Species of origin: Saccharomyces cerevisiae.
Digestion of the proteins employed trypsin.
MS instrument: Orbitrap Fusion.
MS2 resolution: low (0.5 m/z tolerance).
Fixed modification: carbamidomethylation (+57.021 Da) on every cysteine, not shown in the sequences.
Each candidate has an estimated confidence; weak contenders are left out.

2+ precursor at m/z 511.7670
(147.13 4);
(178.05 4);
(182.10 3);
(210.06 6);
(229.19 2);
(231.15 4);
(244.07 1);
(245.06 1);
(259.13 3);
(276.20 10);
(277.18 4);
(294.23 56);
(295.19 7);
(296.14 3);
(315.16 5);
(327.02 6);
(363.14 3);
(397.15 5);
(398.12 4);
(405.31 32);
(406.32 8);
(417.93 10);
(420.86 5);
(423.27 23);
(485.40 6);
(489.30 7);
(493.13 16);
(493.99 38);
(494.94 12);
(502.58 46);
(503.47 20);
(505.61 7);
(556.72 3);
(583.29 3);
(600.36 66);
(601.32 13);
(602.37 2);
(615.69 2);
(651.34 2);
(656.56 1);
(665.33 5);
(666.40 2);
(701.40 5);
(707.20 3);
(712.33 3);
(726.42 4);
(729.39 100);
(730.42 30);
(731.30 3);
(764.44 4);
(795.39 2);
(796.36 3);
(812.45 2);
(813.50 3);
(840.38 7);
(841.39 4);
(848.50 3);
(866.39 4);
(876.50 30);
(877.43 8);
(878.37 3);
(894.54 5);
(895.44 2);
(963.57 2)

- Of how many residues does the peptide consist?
  The peptide has 8 residues.

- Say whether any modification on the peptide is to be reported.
  No, nothing to report.

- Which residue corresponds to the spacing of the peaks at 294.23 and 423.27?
  The gap amounts to 129.04; the matching residue is glutamate (E) at residue mass 129.04.

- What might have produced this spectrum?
  RSQLDEFK - 0.99

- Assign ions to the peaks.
  729.39,b6
600.36,b5
294.23,y2
502.58,precursor-H2O^2
730.42,b6+i
876.50,b7
423.27,y3
601.32,b5+i
276.20,y2-H2O
877.43,b7+i
485.40,b4
701.40,a6
866.39,y7
147.13,y1
583.29,b5-NH3
712.33,b6-NH3
651.34,y5

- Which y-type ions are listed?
  y1, y2, y3, y5 and y7.

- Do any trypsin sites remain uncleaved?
  Yes; the enzyme missed 1, after R1.

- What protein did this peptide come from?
  SWI/SNF global transcription activator complex subunit SWP82 (SWP82, P43554), residues 509 to 516.